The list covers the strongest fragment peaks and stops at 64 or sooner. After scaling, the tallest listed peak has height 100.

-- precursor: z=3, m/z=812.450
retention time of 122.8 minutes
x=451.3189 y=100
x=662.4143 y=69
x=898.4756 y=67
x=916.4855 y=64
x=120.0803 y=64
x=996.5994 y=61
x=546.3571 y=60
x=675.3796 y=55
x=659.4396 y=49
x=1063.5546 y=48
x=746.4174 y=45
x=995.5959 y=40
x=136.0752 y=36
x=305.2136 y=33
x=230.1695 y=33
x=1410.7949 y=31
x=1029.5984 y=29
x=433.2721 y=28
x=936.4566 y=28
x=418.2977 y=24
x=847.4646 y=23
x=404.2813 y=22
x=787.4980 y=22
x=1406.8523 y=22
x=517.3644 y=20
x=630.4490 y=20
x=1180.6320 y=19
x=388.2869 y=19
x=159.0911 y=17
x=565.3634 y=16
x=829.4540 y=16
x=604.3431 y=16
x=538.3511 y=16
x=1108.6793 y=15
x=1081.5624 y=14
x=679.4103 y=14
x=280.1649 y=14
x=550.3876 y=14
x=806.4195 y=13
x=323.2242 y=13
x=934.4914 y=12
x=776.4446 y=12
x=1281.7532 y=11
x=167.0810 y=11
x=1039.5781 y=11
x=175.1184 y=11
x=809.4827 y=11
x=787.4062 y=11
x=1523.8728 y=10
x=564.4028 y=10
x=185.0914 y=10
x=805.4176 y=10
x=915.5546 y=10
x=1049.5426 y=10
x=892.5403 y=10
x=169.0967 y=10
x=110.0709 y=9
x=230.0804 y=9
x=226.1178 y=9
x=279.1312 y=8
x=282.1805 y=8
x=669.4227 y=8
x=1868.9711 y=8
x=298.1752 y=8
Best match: [TMTpro]-PAMAATSFVLMTTFPNK[TMTpro]
Estimated confidence: 0.99
Alternatives: n/a
Monoisotopic mass: 2434.3250 Da
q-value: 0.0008
From protein: NSFL1 cofactor p47 (Nsfl1c, Q9CZ44)
Location: 330-346
Observed mass: 2434.328 Da
What each peak is:
mz,ion
451.3189,y1
565.3634,y2
662.4143,y3
809.4827,y4
604.3431,b3
675.3796,b4
746.4174,b5
847.4646,b6
934.4914,b7
1081.5624,b8
1180.6320,b9
829.4540,b6-H2O
1063.5546,b8-H2O
120.0803,imm F
305.2136,intact tag

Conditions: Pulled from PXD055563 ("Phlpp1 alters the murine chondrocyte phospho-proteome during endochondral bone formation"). Organism(s): Mus musculus. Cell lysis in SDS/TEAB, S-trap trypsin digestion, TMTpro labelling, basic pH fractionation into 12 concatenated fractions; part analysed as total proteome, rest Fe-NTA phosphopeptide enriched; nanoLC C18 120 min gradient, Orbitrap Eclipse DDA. Experimental condition: material: chondrocytes; extract: total protein (unenriched); fraction: 10. Digestion was done with trypsin.